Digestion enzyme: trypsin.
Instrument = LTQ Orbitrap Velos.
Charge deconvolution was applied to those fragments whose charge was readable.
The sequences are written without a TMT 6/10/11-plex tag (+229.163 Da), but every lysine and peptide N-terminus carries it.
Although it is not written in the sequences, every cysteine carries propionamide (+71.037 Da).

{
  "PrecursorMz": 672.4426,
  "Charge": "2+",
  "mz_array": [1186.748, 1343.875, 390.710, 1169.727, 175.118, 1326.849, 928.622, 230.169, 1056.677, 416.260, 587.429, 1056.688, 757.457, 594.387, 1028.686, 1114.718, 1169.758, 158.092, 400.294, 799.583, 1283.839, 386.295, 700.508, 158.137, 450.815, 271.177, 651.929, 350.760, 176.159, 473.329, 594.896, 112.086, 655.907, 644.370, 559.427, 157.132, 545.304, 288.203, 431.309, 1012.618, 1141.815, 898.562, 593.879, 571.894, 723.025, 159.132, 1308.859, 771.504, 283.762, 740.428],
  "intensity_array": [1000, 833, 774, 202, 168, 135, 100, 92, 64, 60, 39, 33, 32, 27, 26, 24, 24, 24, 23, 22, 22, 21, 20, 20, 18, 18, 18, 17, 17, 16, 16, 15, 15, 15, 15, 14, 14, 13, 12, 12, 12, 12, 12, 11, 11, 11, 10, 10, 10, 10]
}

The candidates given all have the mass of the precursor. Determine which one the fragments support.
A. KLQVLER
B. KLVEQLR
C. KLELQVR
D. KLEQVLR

B (KLVEQLR).

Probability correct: 99%
What each peak is:
175.118	y1
288.203	y2
416.260	y3
545.304	y4
644.370	y5
757.457	y6
587.429	b1
700.508	b2
799.583	b3
928.622	b4
1056.677	b5
1169.758	b6
158.092	y1-NH3
271.177	y2-NH3
740.428	y6-NH3
559.427	a1
1028.686	a5
1343.875	parent
112.086	Imm-R-NH3
230.169	whole tag